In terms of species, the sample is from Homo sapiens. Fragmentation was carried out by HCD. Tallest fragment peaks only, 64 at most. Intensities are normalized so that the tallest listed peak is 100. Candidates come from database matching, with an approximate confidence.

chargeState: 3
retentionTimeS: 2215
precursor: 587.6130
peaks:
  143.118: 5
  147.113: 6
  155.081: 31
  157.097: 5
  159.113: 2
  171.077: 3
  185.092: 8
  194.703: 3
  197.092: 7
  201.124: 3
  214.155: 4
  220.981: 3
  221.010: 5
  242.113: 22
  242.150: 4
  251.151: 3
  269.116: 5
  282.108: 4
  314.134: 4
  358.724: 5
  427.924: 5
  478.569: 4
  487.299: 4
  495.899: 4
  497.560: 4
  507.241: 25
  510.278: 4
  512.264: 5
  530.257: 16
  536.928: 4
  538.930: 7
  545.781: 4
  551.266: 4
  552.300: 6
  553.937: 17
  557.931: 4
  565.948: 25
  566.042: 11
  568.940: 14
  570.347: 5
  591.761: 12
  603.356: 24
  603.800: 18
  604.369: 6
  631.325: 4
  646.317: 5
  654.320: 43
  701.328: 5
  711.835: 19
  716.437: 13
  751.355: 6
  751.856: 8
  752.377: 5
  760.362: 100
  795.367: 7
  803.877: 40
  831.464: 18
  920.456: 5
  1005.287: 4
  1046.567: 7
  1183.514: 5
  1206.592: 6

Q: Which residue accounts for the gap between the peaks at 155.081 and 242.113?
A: Measured gap 87.032 versus residue mass 87.032: a match to serine (S).

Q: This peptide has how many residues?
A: 16 amino acid residues.

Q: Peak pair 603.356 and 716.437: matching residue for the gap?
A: Here the gap is 113.081, a match for leucine or isoleucine (L/I) with its residue mass of 113.084.

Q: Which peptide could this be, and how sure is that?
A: GPSPDTC[Carbamidomethyl]SQDLNSRVK
How sure: secure, 99%

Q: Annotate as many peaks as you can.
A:
147.113 → y1+
603.356 → y5+
716.437 → y6+
358.724 → y6++
831.464 → y7+
1206.592 → y10+
603.800 → y10++
654.320 → y11++
711.835 → y12++
760.362 → y13++
507.241 → y13+++
803.877 → y14++
155.081 → b2+
242.113 → b3+
751.355 → y13-H2O++
795.367 → y14-NH3++
157.097 → internal-PS-CO
185.092 → internal-PS
314.134 → internal-PDT
751.856 → y13-H2O++ M+1